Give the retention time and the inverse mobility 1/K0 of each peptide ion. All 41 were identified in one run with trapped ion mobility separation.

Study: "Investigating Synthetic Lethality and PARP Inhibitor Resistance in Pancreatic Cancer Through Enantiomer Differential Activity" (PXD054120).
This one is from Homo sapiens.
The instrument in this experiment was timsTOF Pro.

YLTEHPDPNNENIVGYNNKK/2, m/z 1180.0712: 23.5 min, 1/K0 1.209
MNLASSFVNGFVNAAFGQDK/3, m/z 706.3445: 58.4 min, 1/K0 0.953
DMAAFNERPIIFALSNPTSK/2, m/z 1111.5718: 47.3 min, 1/K0 1.245
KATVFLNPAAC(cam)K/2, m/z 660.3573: 22.9 min, 1/K0 0.970
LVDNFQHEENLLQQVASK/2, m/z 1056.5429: 39.7 min, 1/K0 1.206
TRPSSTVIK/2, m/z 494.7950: 11.6 min, 1/K0 0.844
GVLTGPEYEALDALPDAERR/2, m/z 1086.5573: 40.8 min, 1/K0 1.254
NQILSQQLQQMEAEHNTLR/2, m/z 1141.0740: 34.8 min, 1/K0 1.239
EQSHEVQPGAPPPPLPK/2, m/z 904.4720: 21.4 min, 1/K0 1.142
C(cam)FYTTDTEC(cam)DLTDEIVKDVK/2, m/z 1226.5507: 42.9 min, 1/K0 1.289
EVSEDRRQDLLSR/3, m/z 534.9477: 17.5 min, 1/K0 0.801
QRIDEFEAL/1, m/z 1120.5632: 34.9 min, 1/K0 1.423
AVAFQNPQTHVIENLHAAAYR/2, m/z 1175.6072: 32.2 min, 1/K0 1.247
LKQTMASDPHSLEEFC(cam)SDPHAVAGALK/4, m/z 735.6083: 32.4 min, 1/K0 0.989
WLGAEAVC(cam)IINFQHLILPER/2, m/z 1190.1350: 56.7 min, 1/K0 1.370
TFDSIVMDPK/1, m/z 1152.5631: 33.2 min, 1/K0 1.229
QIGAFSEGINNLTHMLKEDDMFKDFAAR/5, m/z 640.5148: 52.8 min, 1/K0 0.933
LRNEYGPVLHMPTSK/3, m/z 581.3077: 25.8 min, 1/K0 0.876
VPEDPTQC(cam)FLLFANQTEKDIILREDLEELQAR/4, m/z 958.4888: 56.6 min, 1/K0 1.128
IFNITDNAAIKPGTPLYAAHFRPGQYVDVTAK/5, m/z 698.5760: 41.1 min, 1/K0 1.036
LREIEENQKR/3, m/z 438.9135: 7.8 min, 1/K0 0.763
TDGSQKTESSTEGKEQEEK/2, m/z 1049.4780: 7.4 min, 1/K0 1.125
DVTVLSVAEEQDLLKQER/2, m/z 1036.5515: 41.7 min, 1/K0 1.278
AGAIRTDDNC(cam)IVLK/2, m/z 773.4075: 28.2 min, 1/K0 1.061
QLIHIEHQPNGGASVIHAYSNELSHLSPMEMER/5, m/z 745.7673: 39.9 min, 1/K0 1.020
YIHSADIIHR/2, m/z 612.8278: 18.7 min, 1/K0 0.952
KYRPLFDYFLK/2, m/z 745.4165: 39.0 min, 1/K0 1.023
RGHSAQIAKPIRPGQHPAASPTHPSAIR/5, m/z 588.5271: 14.7 min, 1/K0 0.911
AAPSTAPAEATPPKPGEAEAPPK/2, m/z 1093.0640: 21.2 min, 1/K0 1.234
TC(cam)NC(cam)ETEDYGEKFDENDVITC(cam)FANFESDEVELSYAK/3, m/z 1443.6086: 58.5 min, 1/K0 1.167
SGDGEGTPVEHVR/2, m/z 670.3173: 14.6 min, 1/K0 0.945
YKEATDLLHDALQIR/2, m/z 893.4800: 39.0 min, 1/K0 1.188
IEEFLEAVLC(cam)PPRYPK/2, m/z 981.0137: 46.7 min, 1/K0 1.256
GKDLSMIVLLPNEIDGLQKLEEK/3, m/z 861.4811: 49.6 min, 1/K0 1.066
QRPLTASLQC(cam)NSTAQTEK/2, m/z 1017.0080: 19.8 min, 1/K0 1.154
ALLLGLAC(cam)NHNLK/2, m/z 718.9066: 33.1 min, 1/K0 1.069
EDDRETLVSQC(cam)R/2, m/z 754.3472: 17.7 min, 1/K0 0.994
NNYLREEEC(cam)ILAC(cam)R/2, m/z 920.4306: 33.6 min, 1/K0 1.145
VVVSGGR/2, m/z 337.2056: 8.0 min, 1/K0 0.704
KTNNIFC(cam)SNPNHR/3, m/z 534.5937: 14.0 min, 1/K0 0.805
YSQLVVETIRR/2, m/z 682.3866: 26.0 min, 1/K0 1.014